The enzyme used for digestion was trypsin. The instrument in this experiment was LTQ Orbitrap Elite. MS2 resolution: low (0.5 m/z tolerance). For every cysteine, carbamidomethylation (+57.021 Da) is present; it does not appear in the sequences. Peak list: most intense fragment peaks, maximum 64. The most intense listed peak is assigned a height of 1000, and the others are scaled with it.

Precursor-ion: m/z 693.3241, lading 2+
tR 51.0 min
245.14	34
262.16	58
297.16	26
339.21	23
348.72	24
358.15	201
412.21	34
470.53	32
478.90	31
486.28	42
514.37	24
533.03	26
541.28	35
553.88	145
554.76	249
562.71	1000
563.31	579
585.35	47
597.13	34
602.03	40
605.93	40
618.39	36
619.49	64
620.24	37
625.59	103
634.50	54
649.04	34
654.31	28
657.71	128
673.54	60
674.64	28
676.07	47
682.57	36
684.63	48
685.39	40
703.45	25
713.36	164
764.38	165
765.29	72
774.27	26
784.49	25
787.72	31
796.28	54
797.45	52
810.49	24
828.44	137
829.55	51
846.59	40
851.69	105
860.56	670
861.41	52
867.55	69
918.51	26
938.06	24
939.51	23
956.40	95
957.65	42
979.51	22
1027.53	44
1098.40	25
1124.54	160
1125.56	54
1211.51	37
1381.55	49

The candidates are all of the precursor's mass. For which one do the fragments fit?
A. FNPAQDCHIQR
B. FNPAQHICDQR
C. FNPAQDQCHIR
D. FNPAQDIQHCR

Candidate C.

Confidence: 0.99
Peak labels: 562.71 -> y9^2+, 713.36 -> y5, 1124.54 -> y9, 553.88 -> y9-H2O^2+, 828.44 -> y6, 956.40 -> y7, 262.16 -> b2, 1125.56 -> y9 isotope, 829.55 -> y6 isotope, 585.35 -> y4, 1027.53 -> y8, 1211.51 -> b10, 541.28 -> b5-NH3, 245.14 -> b2-NH3, 412.21 -> b4-H2O, 478.90 -> y7^2+, 1098.40 -> b9, 514.37 -> y8^2+, 939.51 -> y7-NH3